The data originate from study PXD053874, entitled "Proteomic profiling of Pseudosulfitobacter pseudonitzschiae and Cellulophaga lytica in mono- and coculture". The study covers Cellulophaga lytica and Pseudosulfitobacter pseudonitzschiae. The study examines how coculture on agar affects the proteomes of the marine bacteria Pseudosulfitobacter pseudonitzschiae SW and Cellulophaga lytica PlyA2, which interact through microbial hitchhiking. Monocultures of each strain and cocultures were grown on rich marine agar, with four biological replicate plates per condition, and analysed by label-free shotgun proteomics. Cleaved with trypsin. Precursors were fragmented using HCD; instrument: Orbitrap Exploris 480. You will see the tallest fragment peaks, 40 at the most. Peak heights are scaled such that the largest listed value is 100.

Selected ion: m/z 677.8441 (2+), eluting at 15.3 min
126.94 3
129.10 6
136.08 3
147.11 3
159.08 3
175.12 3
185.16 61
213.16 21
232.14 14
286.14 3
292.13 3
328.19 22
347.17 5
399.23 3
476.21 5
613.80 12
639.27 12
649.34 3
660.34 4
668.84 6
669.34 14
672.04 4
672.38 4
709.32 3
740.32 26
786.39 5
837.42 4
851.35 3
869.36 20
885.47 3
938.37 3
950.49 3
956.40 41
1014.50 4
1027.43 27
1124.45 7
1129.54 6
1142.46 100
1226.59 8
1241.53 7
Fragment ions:
m/z 669.34: precursor-NH3++
m/z 613.80: y10++
m/z 1226.59: y10
m/z 668.84: precursor-H2O++
m/z 1129.54: y9
m/z 786.39: y6
m/z 1014.50: y8
m/z 885.47: y7
m/z 175.12: y1
m/z 649.34: y5
Top candidate: KPDEVHLEMTR, probable
Modifications: none
Molecular formula: C57H95N17O19S
Intensity explained: 13%
Cleavages seen: 7 of 10
Species: Cellulophaga lytica
Neutral mass: 1353.674 Da